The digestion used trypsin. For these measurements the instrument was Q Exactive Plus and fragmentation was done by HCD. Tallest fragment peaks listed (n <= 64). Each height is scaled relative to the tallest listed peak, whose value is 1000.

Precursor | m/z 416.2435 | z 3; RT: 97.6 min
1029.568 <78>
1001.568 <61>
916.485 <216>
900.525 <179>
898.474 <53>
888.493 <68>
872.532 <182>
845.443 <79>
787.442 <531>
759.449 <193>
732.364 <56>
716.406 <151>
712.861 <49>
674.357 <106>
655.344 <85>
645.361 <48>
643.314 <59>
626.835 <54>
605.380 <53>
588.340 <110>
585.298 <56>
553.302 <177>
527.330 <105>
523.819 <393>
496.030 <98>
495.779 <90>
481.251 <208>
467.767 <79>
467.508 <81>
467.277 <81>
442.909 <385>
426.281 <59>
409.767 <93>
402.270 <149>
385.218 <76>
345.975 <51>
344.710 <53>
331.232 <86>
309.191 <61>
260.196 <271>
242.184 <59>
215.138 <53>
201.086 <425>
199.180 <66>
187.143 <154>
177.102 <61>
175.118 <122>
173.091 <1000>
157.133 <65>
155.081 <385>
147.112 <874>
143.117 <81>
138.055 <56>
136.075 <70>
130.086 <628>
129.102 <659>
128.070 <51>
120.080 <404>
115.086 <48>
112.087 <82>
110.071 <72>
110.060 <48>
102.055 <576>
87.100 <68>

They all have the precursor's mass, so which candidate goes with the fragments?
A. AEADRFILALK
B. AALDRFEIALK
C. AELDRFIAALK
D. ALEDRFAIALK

Which one? C, AELDRFIAALK.

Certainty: 0.99
Labelled peaks: 173.091: a2, 147.112: y1, 129.102: y1-H2O, 130.086: y1-NH3, 102.055: imm(E), 201.086: b2, 120.080: imm(F), 523.819: y9²⁺, 260.196: y2, 916.485: b8, 402.270: y4, 588.340: y10²⁺, 409.767: y7²⁺, 331.232: y3, 112.087: imm(R-NH3), 467.277: y8²⁺, 845.443: b7, 385.218: internal LDR, 888.493: a8, 242.184: y2-H2O, 585.298: b5, 732.364: b6, 898.474: b8-H2O